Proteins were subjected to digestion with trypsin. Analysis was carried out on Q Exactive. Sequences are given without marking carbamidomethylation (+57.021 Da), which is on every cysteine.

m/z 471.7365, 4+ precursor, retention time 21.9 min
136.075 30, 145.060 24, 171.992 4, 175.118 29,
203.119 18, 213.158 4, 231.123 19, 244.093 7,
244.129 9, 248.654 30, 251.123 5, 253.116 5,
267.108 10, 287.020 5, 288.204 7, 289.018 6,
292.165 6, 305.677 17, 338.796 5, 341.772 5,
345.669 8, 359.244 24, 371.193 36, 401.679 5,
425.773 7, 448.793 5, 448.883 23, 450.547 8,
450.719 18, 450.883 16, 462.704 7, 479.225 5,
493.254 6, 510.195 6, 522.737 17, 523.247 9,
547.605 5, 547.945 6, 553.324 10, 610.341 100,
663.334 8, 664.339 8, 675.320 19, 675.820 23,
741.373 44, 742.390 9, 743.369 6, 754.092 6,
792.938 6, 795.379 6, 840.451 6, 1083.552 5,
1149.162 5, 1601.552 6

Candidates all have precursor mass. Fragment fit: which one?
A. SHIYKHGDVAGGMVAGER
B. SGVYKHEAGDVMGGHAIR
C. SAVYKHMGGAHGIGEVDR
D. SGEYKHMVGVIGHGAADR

B
Matching the b and y ions to the spectrum gives 2 for A, 18 for B, 1 for C and 2 for D.

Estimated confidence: firm, 99%
Explained peaks: y1 = 175.118 | y2 = 288.204 | y3 = 359.244 | y4^2+ = 248.654 | y5 = 553.324 | y6 = 610.341 | y6^2+ = 305.677 | y7 = 741.373 | y7^2+ = 371.193 | y8 = 840.451 | y11 = 1083.552 | y13^2+ = 675.320 | y13^3+ = 450.547 | y14^3+ = 493.254 | y15^3+ = 547.605 | b2 = 145.060 | b3 = 244.129 | b10^2+ = 522.737 | int(AGD) = 244.093 | int(HE) = 267.108 | int(YK) = 292.165 | immonium Y = 136.075 | y13^2+ 13C = 675.820